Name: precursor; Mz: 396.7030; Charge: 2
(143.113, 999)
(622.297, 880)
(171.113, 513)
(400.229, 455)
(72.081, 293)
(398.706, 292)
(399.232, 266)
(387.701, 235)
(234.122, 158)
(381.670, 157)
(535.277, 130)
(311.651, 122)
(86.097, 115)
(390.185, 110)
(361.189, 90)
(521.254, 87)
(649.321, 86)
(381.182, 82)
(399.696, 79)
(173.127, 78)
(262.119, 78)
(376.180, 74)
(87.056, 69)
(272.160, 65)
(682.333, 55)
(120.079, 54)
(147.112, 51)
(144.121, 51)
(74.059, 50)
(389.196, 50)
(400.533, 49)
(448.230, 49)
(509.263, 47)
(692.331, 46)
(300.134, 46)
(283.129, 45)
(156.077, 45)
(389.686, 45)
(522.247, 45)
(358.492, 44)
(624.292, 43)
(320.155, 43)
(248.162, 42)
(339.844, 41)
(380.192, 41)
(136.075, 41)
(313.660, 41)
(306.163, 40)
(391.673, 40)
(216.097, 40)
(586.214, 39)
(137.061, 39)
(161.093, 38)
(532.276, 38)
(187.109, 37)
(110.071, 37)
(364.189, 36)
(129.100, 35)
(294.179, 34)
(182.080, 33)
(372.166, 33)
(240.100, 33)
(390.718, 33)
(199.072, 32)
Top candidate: AVTNTMR, medium, 80%
Neutral mass: 791.391 Da
Fragment ions: y2 at 306.163, y4 at 521.254, y5 at 622.297, y5^2+ at 311.651, y6^2+ at 361.189, b2 at 171.113, b3 at 272.160, y3-H2O at 389.196, y3-NH3 at 390.185, parent-H2O^2+ at 387.701, immonium V at 72.081, immonium T at 74.059, immonium N at 87.056

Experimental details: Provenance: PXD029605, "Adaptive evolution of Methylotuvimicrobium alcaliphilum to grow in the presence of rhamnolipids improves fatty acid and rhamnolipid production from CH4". Species: Methylotuvimicrobium alcaliphilum 20Z. The study asks how a Methylotuvimicrobium alcaliphilum strain adapted by laboratory evolution to tolerate rhamnolipids differs from its parent when grown on methane without rhamnolipids. The wild-type and adapted (DASS) strains were grown in triplicate in Pi medium under methane–air, and cells were harvested at 24 and 48 h for whole-proteome analysis. Proteomic results were combined with metabolite and fatty acid measurements. Sample details: material: cells; medium: Pi medium with methane. Digestion: trypsin. The instrument used was 6550 iFunnel Q-TOF LC/MS.